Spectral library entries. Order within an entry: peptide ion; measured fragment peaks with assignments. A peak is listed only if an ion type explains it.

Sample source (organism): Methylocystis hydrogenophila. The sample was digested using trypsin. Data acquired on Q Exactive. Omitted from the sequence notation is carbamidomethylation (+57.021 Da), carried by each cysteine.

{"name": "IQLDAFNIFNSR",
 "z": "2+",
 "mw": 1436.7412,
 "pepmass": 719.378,
 "ions": [[101.072,5,"immonium Q"],[120.081,9,"immonium F"],[175.119,6,"y1"],[201.124,2,"LD-CO internal"],[214.155,11,"a2"],[225.123,24,"b2-NH3"],[229.118,4,"LD internal"],[242.150,83,"b2"],[262.119,2,"FN internal"],[262.151,5,"y2"],[300.155,5,"LDA internal"],[334.140,2,"DAF internal"],[355.234,6,"b3"],[357.177,5,"QLD internal"],[359.168,2,"y3-NH3"],[376.193,9,"y3"],[428.214,4,"QLDA internal"],[447.225,2,"LDAF internal"],[470.259,3,"b4"],[523.263,23,"y4"],[636.347,11,"y5"],[653.831,13,"y11-H2O++"],[733.369,2,"y6-NH3"],[750.388,27,"y6"],[785.388,2,"b7-NH3"],[897.458,30,"y7"],[951.465,2,"y8-NH3"],[968.495,39,"y8"],[1066.496,3,"y9-NH3"],[1083.521,56,"y9"],[1178.594,2,"y10-H2O"],[1179.582,4,"y10-NH3"],[1196.606,100,"y10"],[1307.640,7,"y11-NH3"],[1324.667,3,"y11"]]}
Estimated confidence: 0.99

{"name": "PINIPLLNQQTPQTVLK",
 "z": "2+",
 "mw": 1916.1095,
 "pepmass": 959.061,
 "ions": [[147.113,3,"y1"],[183.149,17,"a2"],[200.139,9,"IN-CO internal"],[211.144,18,"b2"],[226.118,1,"PQ internal"],[228.134,4,"IN internal"],[260.197,5,"y2"],[297.191,1,"a3"],[324.229,3,"IPL internal"],[325.187,100,"b3"],[359.266,2,"y3"],[410.276,31,"a4"],[421.243,5,"b4-NH3"],[426.235,1,"PQTV internal"],[438.271,30,"b4"],[460.312,3,"y4"],[507.330,3,"a5"],[535.324,4,"b5"],[539.319,2,"PQTVL internal"],[566.331,2,"PLLNQ internal"],[631.380,2,"b6-NH3"],[648.408,4,"b6"],[685.424,24,"y6"],[694.389,2,"PLLNQQ internal"],[731.922,2,"y13-NH3++"],[740.430,13,"y13++"],[761.494,5,"b7"],[786.472,7,"y7"],[796.974,2,"y14++"],[797.472,3,"y14++ iso1"],[875.540,1,"b8"],[897.507,2,"y8-NH3"],[914.531,4,"y8"],[1025.564,2,"y9-NH3"],[1042.587,4,"y9"],[1139.608,1,"y10-NH3"],[1156.632,14,"y10"],[1215.677,1,"b11-NH3"],[1232.699,3,"b11"],[1269.715,7,"y11"],[1382.801,4,"y12"],[1461.841,3,"y13-H2O"],[1462.833,6,"y13-NH3"],[1479.853,79,"y13"],[1592.932,3,"y14"],[1706.986,4,"y15"]]}
Estimated confidence: 0.99

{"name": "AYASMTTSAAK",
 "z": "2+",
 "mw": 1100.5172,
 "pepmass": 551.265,
 "ions": [[84.081,4,"immonium K-NH3"],[104.053,3,"immonium M"],[129.103,6,"y1-H2O"],[130.087,2,"y1-NH3"],[131.082,2,"AS-CO internal"],[136.076,66,"immonium Y"],[147.113,5,"y1"],[159.076,4,"AS internal"],[207.113,100,"a2"],[218.150,4,"y2"],[230.114,1,"SAA internal"],[235.108,54,"b2"],[289.185,4,"y3"],[306.145,7,"b3"],[375.166,2,"b4-H2O"],[376.218,7,"y4"],[389.691,2,"y8-H2O++"],[393.176,2,"b4"],[425.211,2,"y9-H2O++"],[477.267,6,"y5"],[506.741,2,"y10-H2O++"],[578.313,16,"y6"],[709.355,13,"y7"],[778.375,2,"y8-H2O"],[796.386,35,"y8"],[849.411,6,"y9-H2O"],[867.423,58,"y9"]]}
Estimated confidence: 0.99

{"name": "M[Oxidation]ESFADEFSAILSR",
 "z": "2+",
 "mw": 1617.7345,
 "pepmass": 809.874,
 "ions": [[120.081,87,"immonium F"],[175.119,28,"y1"],[201.124,11,"LS internal"],[207.113,15,"SF-CO internal"],[213.087,21,"b2-CH4SO"],[235.108,11,"SF internal"],[249.091,45,"a2"],[259.075,36,"b2-H2O"],[262.151,22,"y2"],[277.085,90,"b2"],[300.120,11,"b3-CH4SO"],[346.107,26,"b3-H2O"],[364.117,35,"b3"],[375.236,41,"y3"],[488.319,17,"y4"],[493.171,17,"b4-H2O"],[559.358,12,"y5"],[646.391,32,"y6"],[793.456,48,"y7"],[922.501,47,"y8"],[1037.528,83,"y9"],[1108.567,100,"y10"],[1255.637,60,"y11"],[1342.666,80,"y12"]]}
Estimated confidence: 0.99